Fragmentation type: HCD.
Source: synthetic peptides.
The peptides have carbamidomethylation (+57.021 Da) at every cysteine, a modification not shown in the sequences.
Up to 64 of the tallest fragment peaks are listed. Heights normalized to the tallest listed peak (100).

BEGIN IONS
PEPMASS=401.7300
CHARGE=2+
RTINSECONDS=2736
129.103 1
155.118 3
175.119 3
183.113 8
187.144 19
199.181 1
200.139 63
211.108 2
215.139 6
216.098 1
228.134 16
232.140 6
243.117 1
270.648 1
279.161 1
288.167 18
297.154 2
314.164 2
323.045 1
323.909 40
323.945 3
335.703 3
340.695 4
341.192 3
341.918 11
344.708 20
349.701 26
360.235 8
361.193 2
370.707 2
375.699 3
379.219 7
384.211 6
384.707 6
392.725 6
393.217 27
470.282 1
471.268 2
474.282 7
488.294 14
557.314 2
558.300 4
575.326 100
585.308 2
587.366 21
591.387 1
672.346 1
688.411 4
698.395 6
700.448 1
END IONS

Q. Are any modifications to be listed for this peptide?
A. No, none to report.

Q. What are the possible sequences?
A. NLSQKGR (99%)

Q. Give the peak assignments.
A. {"y1": 175.119, "a2": 200.139, "b2-NH3": 211.108, "SQ internal": 216.098, "b2": 228.134, "y2": 232.140, "y5-H2O++": 279.161, "y5++": 288.167, "b3-H2O": 297.154, "y6-H2O++": 335.703, "y6++": 344.708, "y3": 360.235, "p-H2O++": 392.725, "p-NH3++": 393.217, "y4-H2O": 470.282, "y4-NH3": 471.268, "y4": 488.294, "y5-H2O": 557.314, "y5-NH3": 558.300, "y5": 575.326, "y6": 688.411}

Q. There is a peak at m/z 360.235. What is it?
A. The peak at m/z 360.235 is y3: the last 3 residues (KGR), charge 1+.

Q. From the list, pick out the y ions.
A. y1, y2, y3, y4, y5 and y6.

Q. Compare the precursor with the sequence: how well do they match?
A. m/z (calc) = 401.7301; error = -0.3 ppm.